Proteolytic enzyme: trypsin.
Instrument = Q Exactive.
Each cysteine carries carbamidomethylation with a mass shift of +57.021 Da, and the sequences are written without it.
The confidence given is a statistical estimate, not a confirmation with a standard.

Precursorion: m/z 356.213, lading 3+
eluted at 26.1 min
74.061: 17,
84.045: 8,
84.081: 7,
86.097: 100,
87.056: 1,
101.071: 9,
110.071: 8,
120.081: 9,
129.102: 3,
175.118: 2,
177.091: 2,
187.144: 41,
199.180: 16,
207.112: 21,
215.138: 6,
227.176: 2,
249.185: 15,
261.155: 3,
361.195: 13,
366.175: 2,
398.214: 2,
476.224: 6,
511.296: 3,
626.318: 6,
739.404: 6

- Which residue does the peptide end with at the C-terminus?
  K = lysine.

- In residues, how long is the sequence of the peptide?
  9 residues.

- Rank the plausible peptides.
  TLILDLHNK
Match probability: 0.99

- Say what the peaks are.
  [(86.097, "Imm-L/I"), (187.144, "a2"), (74.061, "y1 2+"), (199.180, "internal LI-CO"), (110.071, "Imm-H"), (84.081, "Imm-K-NH3"), (215.138, "b2"), (626.318, "y5"), (739.404, "y6"), (261.155, "y2"), (129.102, "y1-H2O"), (511.296, "y4"), (398.214, "y3"), (366.175, "internal DLH"), (227.176, "internal LI"), (87.056, "Imm-N")]